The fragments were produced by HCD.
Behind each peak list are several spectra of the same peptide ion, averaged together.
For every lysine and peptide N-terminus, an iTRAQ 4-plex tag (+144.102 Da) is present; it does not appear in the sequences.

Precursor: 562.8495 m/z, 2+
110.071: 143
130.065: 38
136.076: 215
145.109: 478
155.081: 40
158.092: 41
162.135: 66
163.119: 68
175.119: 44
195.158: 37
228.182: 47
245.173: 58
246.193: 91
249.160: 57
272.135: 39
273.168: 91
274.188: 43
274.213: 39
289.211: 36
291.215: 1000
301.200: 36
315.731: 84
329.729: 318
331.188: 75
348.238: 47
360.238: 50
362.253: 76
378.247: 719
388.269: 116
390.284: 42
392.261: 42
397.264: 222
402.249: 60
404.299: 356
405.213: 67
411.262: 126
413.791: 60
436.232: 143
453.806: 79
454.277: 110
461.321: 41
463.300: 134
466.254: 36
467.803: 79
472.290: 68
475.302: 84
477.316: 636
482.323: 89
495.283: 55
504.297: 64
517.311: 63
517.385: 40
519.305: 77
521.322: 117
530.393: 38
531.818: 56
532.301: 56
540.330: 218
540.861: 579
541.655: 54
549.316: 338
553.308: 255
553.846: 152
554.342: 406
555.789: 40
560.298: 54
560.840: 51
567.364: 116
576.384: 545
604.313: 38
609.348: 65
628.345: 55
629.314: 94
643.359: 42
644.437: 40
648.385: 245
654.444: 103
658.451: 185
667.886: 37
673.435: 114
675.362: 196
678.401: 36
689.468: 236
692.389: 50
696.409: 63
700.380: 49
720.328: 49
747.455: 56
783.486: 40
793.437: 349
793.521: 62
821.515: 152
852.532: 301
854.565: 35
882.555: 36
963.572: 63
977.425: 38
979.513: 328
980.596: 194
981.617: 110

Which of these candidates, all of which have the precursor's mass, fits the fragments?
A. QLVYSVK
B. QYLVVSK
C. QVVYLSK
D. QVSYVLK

B, that is, QYLVVSK. b and y ions with a match: 6 for A, 11 for B, 5 for C and 4 for D.

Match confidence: 99%
Matched peaks: 291.215 y1 +K | 378.247 y2 +S | 477.316 y3 +V | 576.384 y4 +V | 689.468 y5 +L | 852.532 y6 +Y | 273.168 b1 +Q | 436.232 b2 +Y | 549.316 b3 +L | 648.385 b4 +V | 747.455 b5 +V | 274.188 y1-NH3 | 360.238 y2-H2O | 245.173 a1 | 521.322 a3 | 553.846 precursor-H2O^2 | 554.342 precursor-NH3^2 | 136.076 imm Y | 145.109 intact tag